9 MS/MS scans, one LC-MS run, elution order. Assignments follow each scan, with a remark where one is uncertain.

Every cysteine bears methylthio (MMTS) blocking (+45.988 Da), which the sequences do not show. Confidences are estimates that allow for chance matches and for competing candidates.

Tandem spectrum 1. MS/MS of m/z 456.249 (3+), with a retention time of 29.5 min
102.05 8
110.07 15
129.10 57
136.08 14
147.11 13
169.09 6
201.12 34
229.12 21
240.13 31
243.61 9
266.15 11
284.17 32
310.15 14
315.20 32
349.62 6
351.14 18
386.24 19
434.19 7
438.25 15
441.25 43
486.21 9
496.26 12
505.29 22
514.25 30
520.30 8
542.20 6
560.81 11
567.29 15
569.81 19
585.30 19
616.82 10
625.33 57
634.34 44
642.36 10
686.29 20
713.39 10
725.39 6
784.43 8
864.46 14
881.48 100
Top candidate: VEQ(deam)KPAAQQAPAK (99%)
Share of listed intensity explained: 62%
Observed mass: 1365.725 Da
Fragment assignments:
102.05 8 Imm-E
110.07 15 unassigned
129.10 57 y1-18
136.08 14 unassigned
147.11 13 unassigned
169.09 6 unassigned
201.12 34 a2
229.12 21 b2
240.13 31 unassigned
243.61 9 unassigned
266.15 11 unassigned
284.17 32 unassigned
310.15 14 unassigned
315.20 32 y3
349.62 6 unassigned
351.14 18 unassigned
386.24 19 y4
434.19 7 unassigned
438.25 15 unassigned
441.25 43 y9^2
486.21 9 unassigned
496.26 12 unassigned
505.29 22 y10^2
514.25 30 unassigned
520.30 8 unassigned
542.20 6 unassigned
560.81 11 unassigned
567.29 15 internal-PAAQQA
569.81 19 y11^2
585.30 19 unassigned
616.82 10 unassigned
625.33 57 y6-17
634.34 44 y12^2
642.36 10 y6
686.29 20 unassigned
713.39 10 y7
725.39 6 b7
784.43 8 y8
864.46 14 y9-17
881.48 100 y9

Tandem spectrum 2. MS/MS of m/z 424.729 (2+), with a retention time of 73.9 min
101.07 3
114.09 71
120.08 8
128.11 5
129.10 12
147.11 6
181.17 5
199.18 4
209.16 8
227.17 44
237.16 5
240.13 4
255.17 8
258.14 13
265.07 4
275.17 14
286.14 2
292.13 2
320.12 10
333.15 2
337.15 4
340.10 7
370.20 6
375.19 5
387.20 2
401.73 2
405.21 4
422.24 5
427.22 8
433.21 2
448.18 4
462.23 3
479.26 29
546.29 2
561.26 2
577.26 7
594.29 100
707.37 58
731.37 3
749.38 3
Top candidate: (ac)-VLDGFQK (80%)
Observed mass: 847.443 Da
Fragment assignments:
101.07 3 Imm-Q
114.09 71 a1
120.08 8 Imm-F
128.11 5 unassigned
129.10 12 y1-18
147.11 6 unassigned
181.17 5 unassigned
199.18 4 unassigned
209.16 8 unassigned
227.17 44 a2
237.16 5 b2-18
240.13 4 y4^2
255.17 8 b2
258.14 13 y2-17
265.07 4 unassigned
275.17 14 unassigned
286.14 2 internal-LDG
292.13 2 unassigned
320.12 10 internal-DGF
333.15 2 internal-GFQ
337.15 4 unassigned
340.10 7 unassigned
370.20 6 b3
375.19 5 unassigned
387.20 2 unassigned
401.73 2 unassigned
405.21 4 y3-17
422.24 5 y3
427.22 8 b4
433.21 2 internal-LDGF
448.18 4 internal-DGFQ
462.23 3 y4-17
479.26 29 y4
546.29 2 unassigned
561.26 2 unassigned
577.26 7 y5-17
594.29 100 y5
707.37 58 y6
731.37 3 unassigned
749.38 3 unassigned

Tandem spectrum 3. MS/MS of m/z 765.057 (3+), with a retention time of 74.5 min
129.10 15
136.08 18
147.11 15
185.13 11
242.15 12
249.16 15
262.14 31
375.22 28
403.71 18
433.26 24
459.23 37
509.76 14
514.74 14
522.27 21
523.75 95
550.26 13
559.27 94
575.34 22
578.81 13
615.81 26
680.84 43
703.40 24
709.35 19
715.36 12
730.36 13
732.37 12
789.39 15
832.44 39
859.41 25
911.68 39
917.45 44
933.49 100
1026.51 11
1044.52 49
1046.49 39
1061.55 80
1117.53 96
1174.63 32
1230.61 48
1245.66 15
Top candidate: YIRPSDGQEALQTEQSIIDK picked at isotope +2 (99%)
Share of listed intensity explained: 82%
Observed mass: 2292.149 Da (M+2 peak)
Fragment assignments:
129.10 15 unassigned
136.08 18 unassigned
147.11 15 unassigned
185.13 11 internal-AL
242.15 12 internal-LQ
249.16 15 a2
262.14 31 y2
375.22 28 y3
403.71 18 unassigned
433.26 24 b3
459.23 37 b8^2
509.76 14 unassigned
514.74 14 b9-18^2
522.27 21 y9-18^2
523.75 95 b9^2
550.26 13 b10-18^2
559.27 94 b10^2
575.34 22 y5
578.81 13 y10-18^2
615.81 26 b11^2
680.84 43 unassigned
703.40 24 y6
709.35 19 unassigned
715.36 12 unassigned
730.36 13 b13^2
732.37 12 b6
789.39 15 b7
832.44 39 y7
859.41 25 unassigned
911.68 39 unassigned
917.45 44 b8
933.49 100 y8
1026.51 11 unassigned
1044.52 49 y9-17
1046.49 39 b9
1061.55 80 y9
1117.53 96 b10
1174.63 32 y10
1230.61 48 b11
1245.66 15 y11

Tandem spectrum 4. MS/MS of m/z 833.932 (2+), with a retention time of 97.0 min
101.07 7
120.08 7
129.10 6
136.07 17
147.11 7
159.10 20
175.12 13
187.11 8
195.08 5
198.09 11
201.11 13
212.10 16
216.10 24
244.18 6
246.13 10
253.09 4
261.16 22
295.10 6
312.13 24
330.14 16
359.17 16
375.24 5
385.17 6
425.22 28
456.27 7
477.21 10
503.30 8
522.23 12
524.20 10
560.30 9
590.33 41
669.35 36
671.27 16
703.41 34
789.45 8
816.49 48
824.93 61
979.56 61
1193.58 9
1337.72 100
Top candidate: QSNPNFYLISQVTR (99%)
Share of listed intensity explained: 71%
Observed mass: 1665.849 Da
Fragment assignments:
101.07 7 a1
120.08 7 Imm-F
129.10 6 unassigned
136.07 17 Imm-Y
147.11 7 unassigned
159.10 20 unassigned
175.12 13 y1
187.11 8 unassigned
195.08 5 unassigned
198.09 11 b2-18
201.11 13 unassigned
212.10 16 internal-NP
216.10 24 b2
244.18 6 unassigned
246.13 10 unassigned
253.09 4 unassigned
261.16 22 unassigned
295.10 6 unassigned
312.13 24 b3-18
330.14 16 b3
359.17 16 internal-PNF
375.24 5 y3
385.17 6 unassigned
425.22 28 unassigned
456.27 7 unassigned
477.21 10 unassigned
503.30 8 y4
522.23 12 internal-PNFY
524.20 10 b5-17
560.30 9 unassigned
590.33 41 y5
669.35 36 unassigned
671.27 16 b6-17
703.41 34 y6
789.45 8 unassigned
816.49 48 y7
824.93 61 precursor-18^2
979.56 61 y8
1193.58 9 unassigned
1337.72 100 y11

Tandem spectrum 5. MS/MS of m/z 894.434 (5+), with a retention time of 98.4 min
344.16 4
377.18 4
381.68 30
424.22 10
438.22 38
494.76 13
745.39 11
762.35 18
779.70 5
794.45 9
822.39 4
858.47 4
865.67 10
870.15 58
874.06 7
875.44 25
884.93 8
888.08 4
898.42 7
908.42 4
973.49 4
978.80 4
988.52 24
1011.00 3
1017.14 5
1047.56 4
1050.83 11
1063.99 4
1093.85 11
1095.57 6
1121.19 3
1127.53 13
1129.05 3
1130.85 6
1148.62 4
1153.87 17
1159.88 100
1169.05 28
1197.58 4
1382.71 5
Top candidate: HSHSVVDILPTETDSSIQMMHVTEKPDVSYQDIGGLDQQK picked at isotope +3 (90%)
Share of listed intensity explained: 60%
Observed mass: 4467.134 Da (M+3 peak)
Fragment assignments:
344.16 4 unassigned
377.18 4 unassigned
381.68 30 b7^2
424.22 10 unassigned
438.22 38 b8^2
494.76 13 b9^2
745.39 11 y7
762.35 18 b7
779.70 5 unassigned
794.45 9 unassigned
822.39 4 unassigned
858.47 4 y8
865.67 10 unassigned
870.15 58 unassigned
874.06 7 unassigned
875.44 25 b8
884.93 8 unassigned
888.08 4 unassigned
898.42 7 unassigned
908.42 4 unassigned
973.49 4 y9
978.80 4 y26^3
988.52 24 b9
1011.00 3 y18^2
1017.14 5 y27^3
1047.56 4 unassigned
1050.83 11 y28^3
1063.99 4 unassigned
1093.85 11 y29^3
1095.57 6 unassigned
1121.19 3 unassigned
1127.53 13 y30^3
1129.05 3 y20^2
1130.85 6 unassigned
1148.62 4 unassigned
1153.87 17 unassigned
1159.88 100 y31^3
1169.05 28 unassigned
1197.58 4 y32^3
1382.71 5 unassigned

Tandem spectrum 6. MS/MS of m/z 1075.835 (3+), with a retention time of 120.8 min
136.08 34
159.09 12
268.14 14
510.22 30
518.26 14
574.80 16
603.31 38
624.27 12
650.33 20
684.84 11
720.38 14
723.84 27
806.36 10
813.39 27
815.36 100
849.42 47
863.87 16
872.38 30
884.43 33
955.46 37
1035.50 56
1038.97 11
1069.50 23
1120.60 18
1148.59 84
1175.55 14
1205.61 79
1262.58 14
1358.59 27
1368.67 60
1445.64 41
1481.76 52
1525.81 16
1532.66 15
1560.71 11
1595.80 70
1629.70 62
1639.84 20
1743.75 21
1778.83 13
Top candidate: none found
Observed mass: 3224.483 Da

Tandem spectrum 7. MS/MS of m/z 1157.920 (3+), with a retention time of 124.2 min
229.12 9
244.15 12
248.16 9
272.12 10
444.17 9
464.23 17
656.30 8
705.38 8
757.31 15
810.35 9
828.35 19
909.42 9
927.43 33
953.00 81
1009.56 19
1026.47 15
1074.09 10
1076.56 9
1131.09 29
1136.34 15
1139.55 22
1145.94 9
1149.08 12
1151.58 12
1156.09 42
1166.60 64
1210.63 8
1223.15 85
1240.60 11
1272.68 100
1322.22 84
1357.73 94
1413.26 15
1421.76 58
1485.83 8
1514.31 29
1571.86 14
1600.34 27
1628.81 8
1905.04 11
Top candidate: DGVGDGQQAVVLANELPQYKQALEELQITDTK picked at isotope +1 (90%)
Share of listed intensity explained: 73%
Observed mass: 3470.738 Da (M+1 peak)
Fragment assignments:
229.12 9 unassigned
244.15 12 unassigned
248.16 9 y2
272.12 10 b3
444.17 9 b5
464.23 17 y4
656.30 8 unassigned
705.38 8 y6
757.31 15 b8
810.35 9 b9-18
828.35 19 b9
909.42 9 unassigned
927.43 33 unassigned
953.00 81 y16^2
1009.56 19 unassigned
1026.47 15 unassigned
1074.09 10 unassigned
1076.56 9 unassigned
1131.09 29 y19^2
1136.34 15 unassigned
1139.55 22 unassigned
1145.94 9 unassigned
1149.08 12 unassigned
1151.58 12 precursor-18^3
1156.09 42 unassigned
1166.60 64 y20^2
1210.63 8 unassigned
1223.15 85 y21^2
1240.60 11 unassigned
1272.68 100 y22^2
1322.22 84 y23^2
1357.73 94 y24^2
1413.26 15 y25-17^2
1421.76 58 y25^2
1485.83 8 unassigned
1514.31 29 y27^2
1571.86 14 unassigned
1600.34 27 y29^2
1628.81 8 unassigned
1905.04 11 unassigned

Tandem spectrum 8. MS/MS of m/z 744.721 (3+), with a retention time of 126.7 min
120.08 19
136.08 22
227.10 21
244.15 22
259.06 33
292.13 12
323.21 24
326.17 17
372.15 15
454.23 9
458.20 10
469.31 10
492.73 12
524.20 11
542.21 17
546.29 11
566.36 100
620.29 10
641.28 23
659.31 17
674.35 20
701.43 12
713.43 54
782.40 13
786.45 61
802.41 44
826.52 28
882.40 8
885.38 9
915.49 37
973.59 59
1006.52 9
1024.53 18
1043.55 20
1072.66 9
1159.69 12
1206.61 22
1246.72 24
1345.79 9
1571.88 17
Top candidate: QDPIISQLEYQIQQEELR picked at isotope +2 (90%)
Share of listed intensity explained: 27%
Observed mass: 2231.141 Da (M+2 peak)
Fragment assignments:
120.08 19 unassigned
136.08 22 Imm-Y
227.10 21 unassigned
244.15 22 unassigned
259.06 33 unassigned
292.13 12 unassigned
323.21 24 unassigned
326.17 17 internal-DPI
372.15 15 unassigned
454.23 9 b4
458.20 10 unassigned
469.31 10 unassigned
492.73 12 unassigned
524.20 11 unassigned
542.21 17 unassigned
546.29 11 y4
566.36 100 unassigned
620.29 10 unassigned
641.28 23 unassigned
659.31 17 unassigned
674.35 20 y5
701.43 12 unassigned
713.43 54 unassigned
782.40 13 b7
786.45 61 unassigned
802.41 44 y6
826.52 28 unassigned
882.40 8 unassigned
885.38 9 unassigned
915.49 37 y7
973.59 59 unassigned
1006.52 9 b9-18
1024.53 18 b9
1043.55 20 y8
1072.66 9 unassigned
1159.69 12 unassigned
1206.61 22 y9
1246.72 24 unassigned
1345.79 9 unassigned
1571.88 17 unassigned

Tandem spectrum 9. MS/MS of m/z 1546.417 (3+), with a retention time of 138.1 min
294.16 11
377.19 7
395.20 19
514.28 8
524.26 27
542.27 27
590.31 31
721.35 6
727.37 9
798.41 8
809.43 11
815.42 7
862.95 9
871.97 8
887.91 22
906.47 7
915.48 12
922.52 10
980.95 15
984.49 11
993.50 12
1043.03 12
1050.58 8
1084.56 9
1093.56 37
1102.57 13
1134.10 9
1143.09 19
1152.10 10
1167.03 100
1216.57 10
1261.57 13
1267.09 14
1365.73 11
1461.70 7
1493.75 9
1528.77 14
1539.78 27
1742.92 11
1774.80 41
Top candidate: NQPHNPISDWVTEQQWQAICDLDKLPNFTGIINAFTHNGK picked at isotope +1 (55%)
Observed mass: 4636.229 Da (M+1 peak)
Fragment assignments:
294.16 11 unassigned
377.19 7 unassigned
395.20 19 unassigned
514.28 8 unassigned
524.26 27 unassigned
542.27 27 unassigned
590.31 31 unassigned
721.35 6 unassigned
727.37 9 unassigned
798.41 8 unassigned
809.43 11 unassigned
815.42 7 unassigned
862.95 9 unassigned
871.97 8 unassigned
887.91 22 b15^2
906.47 7 unassigned
915.48 12 unassigned
922.52 10 unassigned
980.95 15 b16^2
984.49 11 y9-17
993.50 12 unassigned
1043.03 12 unassigned
1050.58 8 y19^2
1084.56 9 unassigned
1093.56 37 unassigned
1102.57 13 unassigned
1134.10 9 unassigned
1143.09 19 unassigned
1152.10 10 unassigned
1167.03 100 unassigned
1216.57 10 unassigned
1261.57 13 unassigned
1267.09 14 unassigned
1365.73 11 unassigned
1461.70 7 unassigned
1493.75 9 unassigned
1528.77 14 unassigned
1539.78 27 unassigned
1742.92 11 unassigned
1774.80 41 b15

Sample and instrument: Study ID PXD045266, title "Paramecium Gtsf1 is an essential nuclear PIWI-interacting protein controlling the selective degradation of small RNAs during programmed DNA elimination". Sample origin: Paramecium triaurelia. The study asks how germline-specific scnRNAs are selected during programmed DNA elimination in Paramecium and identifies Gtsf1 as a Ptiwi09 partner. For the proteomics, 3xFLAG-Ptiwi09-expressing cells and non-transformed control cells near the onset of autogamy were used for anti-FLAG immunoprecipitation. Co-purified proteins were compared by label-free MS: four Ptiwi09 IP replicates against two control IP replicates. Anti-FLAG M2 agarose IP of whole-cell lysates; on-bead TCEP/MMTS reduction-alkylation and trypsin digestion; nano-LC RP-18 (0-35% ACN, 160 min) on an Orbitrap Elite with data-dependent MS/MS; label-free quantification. Recorded for this sample: strain: 51; material: whole cells; time: about 1.5 h before onset of autogamy; extract: anti-FLAG immunoprecipitation. Digestion was done with trypsin. Measurements were performed with LTQ Orbitrap Elite as the instrument.